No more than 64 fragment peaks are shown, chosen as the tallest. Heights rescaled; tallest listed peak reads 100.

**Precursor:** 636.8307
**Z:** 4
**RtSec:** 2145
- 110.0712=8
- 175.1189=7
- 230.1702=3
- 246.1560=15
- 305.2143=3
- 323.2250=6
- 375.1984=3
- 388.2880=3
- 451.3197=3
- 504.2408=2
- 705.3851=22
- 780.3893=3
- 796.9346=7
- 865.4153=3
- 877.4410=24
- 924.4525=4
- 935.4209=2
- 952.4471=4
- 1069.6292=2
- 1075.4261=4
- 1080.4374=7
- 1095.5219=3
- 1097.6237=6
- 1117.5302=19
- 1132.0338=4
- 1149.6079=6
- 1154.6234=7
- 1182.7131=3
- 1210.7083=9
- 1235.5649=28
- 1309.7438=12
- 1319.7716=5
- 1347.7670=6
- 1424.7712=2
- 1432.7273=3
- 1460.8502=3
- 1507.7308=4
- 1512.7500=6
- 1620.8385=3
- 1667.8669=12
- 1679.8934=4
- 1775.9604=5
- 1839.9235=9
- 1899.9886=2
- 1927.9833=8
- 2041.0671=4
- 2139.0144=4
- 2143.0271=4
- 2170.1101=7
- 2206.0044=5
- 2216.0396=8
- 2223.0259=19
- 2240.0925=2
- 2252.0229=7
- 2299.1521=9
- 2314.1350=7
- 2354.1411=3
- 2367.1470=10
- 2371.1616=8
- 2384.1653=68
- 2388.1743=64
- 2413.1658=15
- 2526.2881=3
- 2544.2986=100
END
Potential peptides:
#1 [TMTpro]-REDC[Carbamidomethyl]SPADK[TMTpro]PYIEEAR | 99%
Formula: C96[13C]14H176N26[15N]4O36S; Calculated monoisotopic mass: 2543.2935 Da; Mass error: +0.1 ppm; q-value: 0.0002; Protein: Carboxymethylenebutenolidase homolog (Cmbl, Q7TP52); Position in protein: 219-234; Species: Rattus norvegicus; Measured neutral mass: 2543.294 Da; Order not shown by the fragments: R1-D3, P6-A7
Peak identities: y1 = 175.12; y2 = 246.16; y3 = 375.20; y4 = 504.24; y6 = 780.39; y7 = 877.44; y8 = 1309.74; y9 = 1424.77; y11++ = 796.93; y12 = 1679.89; y13 = 1839.92; b3 = 705.39; b4 = 865.42; b5 = 952.45; b8 = 1235.56; b9 = 1667.87; b11 = 1927.98; b12 = 2041.07; b13 = 2170.11; b14 = 2299.15; b5-NH3 = 935.42; a5 = 924.45; a11 = 1899.99; parent = 2544.30; tag ion = 305.21

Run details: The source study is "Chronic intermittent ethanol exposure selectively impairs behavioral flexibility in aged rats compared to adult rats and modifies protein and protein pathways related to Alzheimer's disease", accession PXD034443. Sample from Rattus norvegicus. Experimental condition: material: hippocampus; time: young adult (8 weeks old at start); tmt mix: ethanol gavage and water gavage rats; fraction: 14. The protease here was trypsin. What were the spectra measured on? Q Exactive HF.